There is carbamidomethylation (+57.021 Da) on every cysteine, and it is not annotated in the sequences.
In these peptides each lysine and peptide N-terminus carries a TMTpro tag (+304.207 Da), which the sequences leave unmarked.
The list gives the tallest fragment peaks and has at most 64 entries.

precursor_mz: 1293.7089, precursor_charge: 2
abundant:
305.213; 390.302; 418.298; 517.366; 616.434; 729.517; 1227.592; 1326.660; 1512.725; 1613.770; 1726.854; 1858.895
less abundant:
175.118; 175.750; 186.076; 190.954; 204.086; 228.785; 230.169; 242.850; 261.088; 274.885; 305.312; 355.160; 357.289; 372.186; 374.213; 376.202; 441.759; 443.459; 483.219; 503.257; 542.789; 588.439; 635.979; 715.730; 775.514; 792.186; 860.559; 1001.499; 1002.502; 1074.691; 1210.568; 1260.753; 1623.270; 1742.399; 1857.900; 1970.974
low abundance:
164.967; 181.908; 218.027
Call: IVVLMLTGEVPEQQLEEAQR
Est. probability: 99%
Molecular formula: C107[13C]7H193N27[15N]2O36S; Calculated mass: 2585.4059 Da; Mass error: -1.0 ppm; Intensity explained: 77%; Protein match: Collagen alpha-3(VI) chain (COL6A3, P12111); Location: 2738-2757; Taxon: Homo sapiens
Assignments:
m/z 175.118: y1
m/z 305.213: whole tag
m/z 355.160: internal PEQ
m/z 374.213: y3
m/z 390.302: a1
m/z 418.298: b1
m/z 483.219: internal PEQQ
m/z 503.257: y4
m/z 517.366: b2
m/z 588.439: a3
m/z 616.434: b3
m/z 729.517: b4
m/z 860.559: b5
m/z 1001.499: y8
m/z 1002.502: y8 isotope
m/z 1074.691: b7
m/z 1210.568: y10-NH3
m/z 1227.592: y10
m/z 1260.753: b9
m/z 1326.660: y11
m/z 1512.725: y13
m/z 1613.770: y14
m/z 1726.854: y15
m/z 1857.900: y16
m/z 1858.895: y16 isotope
m/z 1970.974: y17

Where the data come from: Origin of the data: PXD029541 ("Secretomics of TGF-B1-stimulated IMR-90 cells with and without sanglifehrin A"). This sample is of Homo sapiens origin. Conditions of this sample: strain: IMR-90; material: lung fibroblast culture supernatant (secretome); method: TMT multiplexed, Orbitrap Fusion Lumos; extract: tryptic peptides. enzyme=trypsin.